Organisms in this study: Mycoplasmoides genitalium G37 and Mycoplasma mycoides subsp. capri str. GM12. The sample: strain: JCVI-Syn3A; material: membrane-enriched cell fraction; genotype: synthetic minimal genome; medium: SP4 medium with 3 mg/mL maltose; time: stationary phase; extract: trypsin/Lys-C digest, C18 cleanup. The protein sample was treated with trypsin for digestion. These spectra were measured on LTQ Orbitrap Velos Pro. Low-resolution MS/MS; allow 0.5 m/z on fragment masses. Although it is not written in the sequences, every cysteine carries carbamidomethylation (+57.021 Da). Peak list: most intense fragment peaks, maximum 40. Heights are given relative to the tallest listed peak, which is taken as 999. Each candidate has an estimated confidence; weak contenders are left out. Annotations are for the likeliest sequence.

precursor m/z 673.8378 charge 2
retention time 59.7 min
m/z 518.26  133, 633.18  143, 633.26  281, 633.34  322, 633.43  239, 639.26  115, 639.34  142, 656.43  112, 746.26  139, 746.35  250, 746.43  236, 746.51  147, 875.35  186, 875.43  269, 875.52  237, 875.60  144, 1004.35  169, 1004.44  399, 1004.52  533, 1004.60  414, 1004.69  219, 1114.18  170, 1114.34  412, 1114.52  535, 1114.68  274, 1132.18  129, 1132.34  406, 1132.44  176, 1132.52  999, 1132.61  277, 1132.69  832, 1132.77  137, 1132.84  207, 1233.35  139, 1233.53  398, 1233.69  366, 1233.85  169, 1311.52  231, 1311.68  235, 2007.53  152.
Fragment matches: {"y_4": 518.26, "y_5 +D": 633.34, "y_6 +I": 746.35, "y_7 +E": 875.43, "y_8 +E": 1004.52, "y_9 +Q": 1132.52, "y_10 +T": 1233.53, "y_9-H2O": 1114.68}
Match: ITQEEIDEELK
Assignment confidence: 0.99
Calculated mass: 1345.6613 Da
Precursor error: -0.2 ppm
Intensity explained: 29%
Bond coverage: 7 of 10
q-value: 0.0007
From protein: Trigger factor (tig, Q6MTF5)
Observed mass: 1345.661 Da
Residues the ladder does not order: E8-K11